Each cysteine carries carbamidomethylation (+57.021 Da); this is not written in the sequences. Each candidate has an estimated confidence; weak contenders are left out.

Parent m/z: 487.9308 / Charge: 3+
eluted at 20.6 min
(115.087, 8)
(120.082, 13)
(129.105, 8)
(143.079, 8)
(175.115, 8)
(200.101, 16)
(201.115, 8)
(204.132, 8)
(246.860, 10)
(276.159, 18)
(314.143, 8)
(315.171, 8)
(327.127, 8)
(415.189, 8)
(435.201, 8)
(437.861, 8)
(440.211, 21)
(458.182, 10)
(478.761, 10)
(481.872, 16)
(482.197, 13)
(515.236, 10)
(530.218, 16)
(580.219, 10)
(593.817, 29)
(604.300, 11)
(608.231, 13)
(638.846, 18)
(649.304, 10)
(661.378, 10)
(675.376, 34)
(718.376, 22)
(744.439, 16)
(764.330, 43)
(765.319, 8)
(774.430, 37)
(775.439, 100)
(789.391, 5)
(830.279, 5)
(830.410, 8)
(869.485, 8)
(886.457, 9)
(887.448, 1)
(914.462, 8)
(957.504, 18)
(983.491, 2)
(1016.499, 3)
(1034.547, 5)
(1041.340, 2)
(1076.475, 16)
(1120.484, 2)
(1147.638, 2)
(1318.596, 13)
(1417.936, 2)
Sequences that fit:
- GKEIDSSILKDEK, probability 90%
Modified residues: none
Chemical formula: C62H108N16O24
Monoisotopic mass: 1460.7722 Da
Explained intensity: 12%
Bond coverage: 4 of 12
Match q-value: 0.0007
Taxon: Actinidia chinensis
Measured neutral mass: 1460.771 Da
Order not fixed by the main ion series: G1-K2, D5-D11, E12-K13
What each peak is: 129.105: y(1)-18; 276.159: y(2); 315.171: b(3); 593.817: b(11)^2; 638.846: y(11)^2; 1034.547: y(9); 1147.638: y(10)

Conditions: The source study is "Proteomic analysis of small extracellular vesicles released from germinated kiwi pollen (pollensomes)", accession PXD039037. The biological source of the sample is Actinidia chinensis. Proteolysis was carried out with trypsin. Instrument used: TripleTOF 6600.